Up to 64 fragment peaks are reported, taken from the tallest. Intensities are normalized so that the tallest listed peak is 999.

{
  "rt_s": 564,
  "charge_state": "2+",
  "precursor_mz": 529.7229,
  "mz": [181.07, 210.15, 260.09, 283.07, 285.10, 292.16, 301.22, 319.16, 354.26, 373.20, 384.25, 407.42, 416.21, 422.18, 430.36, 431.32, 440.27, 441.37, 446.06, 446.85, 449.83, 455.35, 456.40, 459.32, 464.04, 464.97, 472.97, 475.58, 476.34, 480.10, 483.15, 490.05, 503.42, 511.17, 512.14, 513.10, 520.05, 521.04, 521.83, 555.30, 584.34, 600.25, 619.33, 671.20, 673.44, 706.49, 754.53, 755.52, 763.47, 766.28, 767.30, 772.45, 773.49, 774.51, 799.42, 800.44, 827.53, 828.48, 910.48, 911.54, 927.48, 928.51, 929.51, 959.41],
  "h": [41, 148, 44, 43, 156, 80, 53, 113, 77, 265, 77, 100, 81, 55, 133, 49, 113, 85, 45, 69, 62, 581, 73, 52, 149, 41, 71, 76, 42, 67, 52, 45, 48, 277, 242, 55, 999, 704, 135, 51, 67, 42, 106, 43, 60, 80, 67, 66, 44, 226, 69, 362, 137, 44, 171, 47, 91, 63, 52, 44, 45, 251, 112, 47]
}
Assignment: VC(cam)KAC(cam)GSYN
Certainty: 0.99
Mods: carbamidomethylation on C2 and carbamidomethylation on C5 | Molecular formula: C42H67N13O15S2 | Matched intensity: 11% | Bonds covered: 7 of 8 | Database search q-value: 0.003 | Source protein: Large ribosomal subunit protein bL32 (rpmF, O34687) | Position in protein: 42-50 | Taxon: Bacillus subtilis | Order taken from the database: G6-S7
Fragment ions: 440.27 = y4; 600.25 = y5; 671.20 = y6; 799.42 = y7; 959.41 = y8; 260.09 = b2; 459.32 = b4; 619.33 = b5; 763.47 = b7; 464.04 = b8^2+; 422.18 = y4-H2O; 800.44 = y7 M+1

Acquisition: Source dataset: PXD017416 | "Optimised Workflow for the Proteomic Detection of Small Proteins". Source species: Bacillus subtilis subsp. subtilis str. 168. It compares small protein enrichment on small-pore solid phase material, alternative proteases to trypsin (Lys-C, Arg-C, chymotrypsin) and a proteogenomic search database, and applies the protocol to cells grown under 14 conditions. Recorded for this sample: strain: 168 trp+; material: cells (intracellular proteins); extract: Arg-C digest; method: LTQ Orbitrap Elite, CID. Enzyme used for proteolysis: trypsin. Fragmentation type: CID. Fragments were measured at unit resolution, so match them within 0.5 m/z.